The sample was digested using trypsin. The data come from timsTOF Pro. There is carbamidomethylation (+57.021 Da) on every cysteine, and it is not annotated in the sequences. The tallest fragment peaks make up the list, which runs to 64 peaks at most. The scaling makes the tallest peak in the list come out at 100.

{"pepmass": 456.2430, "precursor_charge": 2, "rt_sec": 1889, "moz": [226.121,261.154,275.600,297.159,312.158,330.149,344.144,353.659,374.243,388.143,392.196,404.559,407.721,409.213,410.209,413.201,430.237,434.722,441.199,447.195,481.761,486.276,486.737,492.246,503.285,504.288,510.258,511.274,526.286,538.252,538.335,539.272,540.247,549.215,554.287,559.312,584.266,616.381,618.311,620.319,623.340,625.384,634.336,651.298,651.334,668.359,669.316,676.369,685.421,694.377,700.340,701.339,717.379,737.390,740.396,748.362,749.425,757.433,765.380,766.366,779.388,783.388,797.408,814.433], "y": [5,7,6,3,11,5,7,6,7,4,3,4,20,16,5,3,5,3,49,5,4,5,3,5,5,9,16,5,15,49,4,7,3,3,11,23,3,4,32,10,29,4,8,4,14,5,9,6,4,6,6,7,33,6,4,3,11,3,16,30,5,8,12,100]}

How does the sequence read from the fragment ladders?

With a charge of 2+, the precursor at m/z 456.2430 amounts to 910.471 Da as a neutral molecule.

y ladder (C-terminus first), start = water + proton (19.018):
y2 261.154: +242.136 = a gap consistent with E + L/I, or K + N
y3 374.243: +113.089 = L/I
y4 503.285: +129.042 = E
y5 618.311: +115.026 = D
y6 717.379: +99.068 = V
y7 814.433: +97.054 = P
Whole peptide (MH+) minus the last y ion: 97.05 = P

The b ions, taken from the N-terminus, build up from a proton (1.007):
b ion 409.213: +408.206 = an open gap
b ion 538.252: +129.039 = E
b ion 651.334: +113.082 = L/I
b ion 765.380: +114.046 = N
Gap from the last b ion to MH+ - H2O: 128.09 = K

The peptide comes out as PPVDEINK, calculated mass 910.476 Da. The ladders do not distinguish L from I.

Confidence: firm
Ions assigned: 261.154 = y2; 312.158 = PVD internal; 344.144 = VDE internal; 374.243 = y3; 407.721 = y7^2; 409.213 = b4; 441.199 = PVDE internal; 503.285 = y4; 510.258 = a5; 538.252 = b5; 554.287 = PVDEI internal; 618.311 = y5; 623.340 = a6; 651.334 = b6; 717.379 = y6; 737.390 = a7; 748.362 = b7-NH3; 765.380 = b7; 797.408 = y7-NH3; 814.433 = y7